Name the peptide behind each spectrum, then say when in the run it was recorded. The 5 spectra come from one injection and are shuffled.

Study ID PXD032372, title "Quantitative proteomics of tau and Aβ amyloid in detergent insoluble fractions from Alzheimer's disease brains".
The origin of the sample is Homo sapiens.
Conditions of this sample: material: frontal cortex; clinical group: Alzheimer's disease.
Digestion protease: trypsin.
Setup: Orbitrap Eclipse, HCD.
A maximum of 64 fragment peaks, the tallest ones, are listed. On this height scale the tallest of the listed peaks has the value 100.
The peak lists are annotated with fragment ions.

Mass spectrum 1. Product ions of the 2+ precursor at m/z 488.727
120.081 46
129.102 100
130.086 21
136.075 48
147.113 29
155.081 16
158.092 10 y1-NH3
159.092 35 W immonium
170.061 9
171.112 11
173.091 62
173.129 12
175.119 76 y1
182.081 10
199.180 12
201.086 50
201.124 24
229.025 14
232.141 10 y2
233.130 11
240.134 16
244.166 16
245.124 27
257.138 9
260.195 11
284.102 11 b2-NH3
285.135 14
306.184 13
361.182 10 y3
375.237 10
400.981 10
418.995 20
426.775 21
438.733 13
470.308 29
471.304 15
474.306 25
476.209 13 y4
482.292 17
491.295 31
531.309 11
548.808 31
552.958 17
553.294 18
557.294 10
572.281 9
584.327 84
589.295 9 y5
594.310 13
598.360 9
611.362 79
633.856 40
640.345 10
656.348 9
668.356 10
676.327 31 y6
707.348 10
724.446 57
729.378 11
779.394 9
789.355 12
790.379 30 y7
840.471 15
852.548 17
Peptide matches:
  WNSLDEGR: 99%
Probably co-isolated: AEVADEKLHVTVR/3 at m/z 489.60, with b2 201.09, y3 375.24, y4 474.31, y5 611.36, y6 724.45, y7 852.55
Recorded at 34.6 min

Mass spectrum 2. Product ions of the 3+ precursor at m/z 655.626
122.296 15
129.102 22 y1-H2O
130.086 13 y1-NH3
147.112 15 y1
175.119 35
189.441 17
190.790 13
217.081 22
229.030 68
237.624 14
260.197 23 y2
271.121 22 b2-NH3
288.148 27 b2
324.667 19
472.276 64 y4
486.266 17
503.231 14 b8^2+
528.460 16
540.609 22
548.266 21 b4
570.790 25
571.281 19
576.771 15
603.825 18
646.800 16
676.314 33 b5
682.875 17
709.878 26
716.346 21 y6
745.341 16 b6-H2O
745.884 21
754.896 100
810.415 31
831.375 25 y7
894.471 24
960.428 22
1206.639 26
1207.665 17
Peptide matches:
  MRPYQSNQEDEDPDIK: 99%
Recorded at 34.8 min

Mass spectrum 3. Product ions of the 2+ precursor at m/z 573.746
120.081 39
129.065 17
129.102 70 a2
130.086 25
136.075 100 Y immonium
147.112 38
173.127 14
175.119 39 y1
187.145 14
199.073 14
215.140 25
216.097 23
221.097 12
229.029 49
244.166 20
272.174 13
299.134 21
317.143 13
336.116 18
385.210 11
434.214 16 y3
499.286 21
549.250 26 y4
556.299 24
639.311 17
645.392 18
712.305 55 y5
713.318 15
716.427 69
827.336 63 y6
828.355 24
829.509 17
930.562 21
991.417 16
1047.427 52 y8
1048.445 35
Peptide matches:
  VGYDYDVC[Carbamidomethyl]R: 99%
Recorded at 44.7 min

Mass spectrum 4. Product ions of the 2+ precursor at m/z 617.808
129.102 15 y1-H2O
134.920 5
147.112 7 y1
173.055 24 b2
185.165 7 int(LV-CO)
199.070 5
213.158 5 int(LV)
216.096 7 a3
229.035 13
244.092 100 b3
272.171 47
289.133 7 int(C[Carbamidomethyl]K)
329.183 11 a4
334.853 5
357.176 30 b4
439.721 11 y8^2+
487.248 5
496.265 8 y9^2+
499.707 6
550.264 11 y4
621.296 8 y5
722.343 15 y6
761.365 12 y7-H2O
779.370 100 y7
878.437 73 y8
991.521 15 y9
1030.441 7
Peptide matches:
  DGALVGTAC[Carbamidomethyl]KDK: 99%
Recorded at 23.9 min

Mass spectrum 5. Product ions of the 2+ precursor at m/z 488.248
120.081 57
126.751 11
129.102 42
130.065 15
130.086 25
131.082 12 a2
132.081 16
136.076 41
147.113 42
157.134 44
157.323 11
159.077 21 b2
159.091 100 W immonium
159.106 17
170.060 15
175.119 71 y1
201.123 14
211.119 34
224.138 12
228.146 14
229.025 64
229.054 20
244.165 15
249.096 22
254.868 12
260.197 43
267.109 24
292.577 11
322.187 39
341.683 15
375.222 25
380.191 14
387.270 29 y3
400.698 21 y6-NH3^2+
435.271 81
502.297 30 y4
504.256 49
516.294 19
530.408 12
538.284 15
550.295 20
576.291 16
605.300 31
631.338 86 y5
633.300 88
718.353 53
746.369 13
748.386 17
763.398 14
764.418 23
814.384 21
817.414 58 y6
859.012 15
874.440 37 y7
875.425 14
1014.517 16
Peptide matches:
  TGWEDLVR: 99%
Recorded at 71.7 min